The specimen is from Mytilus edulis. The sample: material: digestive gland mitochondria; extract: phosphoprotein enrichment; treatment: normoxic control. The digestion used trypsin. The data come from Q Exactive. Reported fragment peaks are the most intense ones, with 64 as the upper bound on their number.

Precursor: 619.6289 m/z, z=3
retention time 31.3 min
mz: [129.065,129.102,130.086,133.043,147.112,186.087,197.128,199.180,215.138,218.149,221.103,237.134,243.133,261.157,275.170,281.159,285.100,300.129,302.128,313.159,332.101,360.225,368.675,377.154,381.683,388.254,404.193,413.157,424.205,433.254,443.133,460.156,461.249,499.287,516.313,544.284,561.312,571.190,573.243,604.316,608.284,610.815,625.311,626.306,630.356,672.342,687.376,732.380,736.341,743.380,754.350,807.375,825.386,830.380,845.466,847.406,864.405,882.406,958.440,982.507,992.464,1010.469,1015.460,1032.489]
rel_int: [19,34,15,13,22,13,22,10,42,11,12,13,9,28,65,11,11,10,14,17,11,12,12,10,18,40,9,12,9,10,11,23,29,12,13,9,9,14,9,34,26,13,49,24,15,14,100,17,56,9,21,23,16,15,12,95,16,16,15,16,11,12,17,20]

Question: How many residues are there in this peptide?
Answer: 17 residues long.

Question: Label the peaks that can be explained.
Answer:
m/z 147.112: y1
m/z 218.149: y2
m/z 275.170: y3
m/z 388.254: y4
m/z 516.313: y5
m/z 630.356: y6
m/z 687.376: y7
m/z 847.406: y8
m/z 424.205: y8^2
m/z 1032.489: y10
m/z 243.133: b2
m/z 754.350: b6
m/z 825.386: b7
m/z 882.406: b8
m/z 1010.469: b9
m/z 129.102: y1-H2O
m/z 130.086: y1-NH3
m/z 499.287: y5-NH3
m/z 830.380: y8-NH3
m/z 958.440: y9-NH3
m/z 1015.460: y10-NH3
m/z 461.249: b4-H2O
m/z 608.284: b5-H2O
m/z 736.341: b6-H2O
m/z 368.675: b6-H2O^2
m/z 807.375: b7-H2O
m/z 404.193: b7-H2O^2
m/z 992.464: b9-H2O
m/z 215.138: a2
m/z 129.065: int AG
m/z 186.087: int GQ
m/z 237.134: int VH
m/z 285.100: int HM(+15.99)
m/z 300.129: int GNQ
m/z 332.101: int C(+57.02)GN
m/z 413.157: int HM(+15.99)Q
m/z 460.156: int QC(+57.02)GN
m/z 133.043: imm(C(cam))

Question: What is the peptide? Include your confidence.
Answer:
#1 EIVHM(+15.99)QAGQC(+57.02)GNQIGAK	99%

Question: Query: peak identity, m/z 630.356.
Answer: m/z 630.356 is identified as y6, representing the last 6 residues (NQIGAK), charge 1+.

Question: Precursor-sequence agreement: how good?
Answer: Computed m/z 619.6296, giving -1.1 ppm error.

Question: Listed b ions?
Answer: b2, b6, b7, b8 and b9.